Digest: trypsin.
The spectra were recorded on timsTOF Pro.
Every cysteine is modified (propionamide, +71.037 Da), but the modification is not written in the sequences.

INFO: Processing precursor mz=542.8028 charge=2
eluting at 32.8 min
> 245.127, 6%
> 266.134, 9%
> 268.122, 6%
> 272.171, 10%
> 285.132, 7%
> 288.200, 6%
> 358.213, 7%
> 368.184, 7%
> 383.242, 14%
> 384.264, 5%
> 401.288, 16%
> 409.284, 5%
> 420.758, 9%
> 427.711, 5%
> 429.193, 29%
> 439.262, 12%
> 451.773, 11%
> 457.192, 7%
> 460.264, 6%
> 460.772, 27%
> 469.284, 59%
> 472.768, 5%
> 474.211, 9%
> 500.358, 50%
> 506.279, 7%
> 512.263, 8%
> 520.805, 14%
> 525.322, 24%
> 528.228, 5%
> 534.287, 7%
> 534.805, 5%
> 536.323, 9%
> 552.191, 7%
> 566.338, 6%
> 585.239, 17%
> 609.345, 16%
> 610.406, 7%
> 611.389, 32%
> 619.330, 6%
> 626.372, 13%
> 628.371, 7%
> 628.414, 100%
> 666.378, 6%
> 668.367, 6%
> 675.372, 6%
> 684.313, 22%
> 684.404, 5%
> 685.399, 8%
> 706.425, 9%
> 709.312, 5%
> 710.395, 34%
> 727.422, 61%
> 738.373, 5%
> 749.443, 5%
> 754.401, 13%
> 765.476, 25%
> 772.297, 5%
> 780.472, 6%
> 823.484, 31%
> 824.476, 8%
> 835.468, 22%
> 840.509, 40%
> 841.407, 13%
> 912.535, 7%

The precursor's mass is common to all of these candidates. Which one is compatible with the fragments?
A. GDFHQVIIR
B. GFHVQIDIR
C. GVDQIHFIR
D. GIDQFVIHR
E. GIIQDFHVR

It is A, GDFHQVIIR. How many b and y ions does each candidate match? 10 for A, 1 for B, 1 for C, 0 for D and 0 for E.

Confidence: 99%
Peak labels:
y2	288.20
y3	401.29
y4	500.36
y5	628.41
y6	765.48
y6++	383.24
y7	912.54
b4	457.19
b5	585.24
b6	684.31
y3-NH3	384.26
y5-NH3	611.39
a4	429.19
parent-NH3++	534.29
FHQV internal	512.26